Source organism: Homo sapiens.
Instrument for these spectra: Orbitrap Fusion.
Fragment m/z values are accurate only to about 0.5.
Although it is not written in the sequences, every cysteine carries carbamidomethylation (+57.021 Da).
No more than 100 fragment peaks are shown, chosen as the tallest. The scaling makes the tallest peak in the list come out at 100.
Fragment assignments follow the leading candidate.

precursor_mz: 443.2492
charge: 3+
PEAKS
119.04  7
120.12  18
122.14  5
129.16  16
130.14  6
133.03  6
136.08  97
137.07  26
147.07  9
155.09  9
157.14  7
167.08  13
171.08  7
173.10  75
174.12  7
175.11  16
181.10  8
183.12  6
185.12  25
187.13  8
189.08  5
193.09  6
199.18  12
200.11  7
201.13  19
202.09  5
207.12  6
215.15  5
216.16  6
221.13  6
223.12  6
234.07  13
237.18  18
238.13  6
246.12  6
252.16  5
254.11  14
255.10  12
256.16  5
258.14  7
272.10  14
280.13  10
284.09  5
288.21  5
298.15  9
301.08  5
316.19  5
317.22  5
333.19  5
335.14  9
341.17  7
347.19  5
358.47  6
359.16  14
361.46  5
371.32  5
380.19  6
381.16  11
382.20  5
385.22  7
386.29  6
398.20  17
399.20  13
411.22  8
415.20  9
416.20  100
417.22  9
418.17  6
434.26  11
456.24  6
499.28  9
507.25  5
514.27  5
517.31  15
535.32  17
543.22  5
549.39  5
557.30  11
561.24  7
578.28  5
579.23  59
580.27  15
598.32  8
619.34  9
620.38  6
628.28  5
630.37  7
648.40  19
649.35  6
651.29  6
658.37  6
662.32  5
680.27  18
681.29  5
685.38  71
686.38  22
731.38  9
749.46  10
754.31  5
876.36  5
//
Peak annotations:
- Y immonium, 136.08
- y1-H2O, 167.08
- y1, 185.12
- b2-H2O, 216.16
- b2, 234.07
- y2-H2O, 254.11
- y2, 272.10
- b3-H2O, 317.22
- b3, 335.14
- y3, 359.16
- y4-H2O, 398.20
- y4, 416.20
- b4, 434.26
- b5-H2O, 517.31
- b5, 535.32
- y5-H2O, 561.24
- y5, 579.23
- y5 13C, 580.27
- b6-H2O, 630.37
- b6, 648.40
- b6 13C, 649.35
- y6, 680.27
- y6 13C, 681.29
- b7-H2O, 731.38
- b7, 749.46
What it could be: {"K[+8.0142]PTVTLTYGSSR[+10.0083]": "99%"}
Modifications: a heavy SILAC label on K1 and a heavy SILAC label on R12 | Calculated mass: 1326.7262 Da | Error: -0.3 ppm | Explained intensity: 42% | Protein: Zinc finger CCCH domain-containing protein 14 (ZC3H14, Q6PJT7)